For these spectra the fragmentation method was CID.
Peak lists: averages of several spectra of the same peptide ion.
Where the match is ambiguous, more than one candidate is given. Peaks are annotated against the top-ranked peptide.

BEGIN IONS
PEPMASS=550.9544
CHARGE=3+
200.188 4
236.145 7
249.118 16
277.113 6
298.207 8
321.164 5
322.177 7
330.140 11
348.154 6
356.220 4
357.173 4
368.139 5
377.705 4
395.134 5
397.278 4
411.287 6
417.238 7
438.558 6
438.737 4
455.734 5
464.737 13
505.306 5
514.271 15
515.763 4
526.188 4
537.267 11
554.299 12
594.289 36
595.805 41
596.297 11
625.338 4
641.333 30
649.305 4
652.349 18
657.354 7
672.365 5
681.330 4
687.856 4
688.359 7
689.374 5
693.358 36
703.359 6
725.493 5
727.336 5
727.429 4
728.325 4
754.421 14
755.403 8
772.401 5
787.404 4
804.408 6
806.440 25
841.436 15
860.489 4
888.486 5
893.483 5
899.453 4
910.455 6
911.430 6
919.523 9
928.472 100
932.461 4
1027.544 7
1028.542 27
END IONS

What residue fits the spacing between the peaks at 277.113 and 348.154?
They sit 71.041 apart, and that matches alanine (A) (residue mass 71.037).

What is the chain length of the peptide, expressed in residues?
Residues: 14.

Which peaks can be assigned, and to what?
417.238 y3 +ELR
554.299 y4 +H
641.333 y5 +S
321.164 y5^2
754.421 y6 +I
377.705 y6^2
841.436 y7 +S
928.472 y8 +S
464.737 y8^2
1027.544 y9 +V
514.271 y9^2
595.805 y10^2 +Y
652.349 y11^2 +L
687.856 y12^2 +A
277.113 b2 +EF
348.154 b3 +A
537.267 y4-NH3
910.455 y8-H2O
911.430 y8-NH3
455.734 y8-H2O^2
330.140 b3-H2O
249.118 a2
596.297 y10^2 isotope
688.359 y12^2 isotope

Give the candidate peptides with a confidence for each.
EFALYVSSISHELR
Conf.: 0.99

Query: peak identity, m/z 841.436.
The ion at m/z 841.436 is y7, corresponding to the last 7 residues (SISHELR), charge 1+.

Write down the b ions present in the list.
b2 and b3.

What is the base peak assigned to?
At m/z 928.472 the ion is y8, which denotes the last 8 residues (SSISHELR), charge 1+.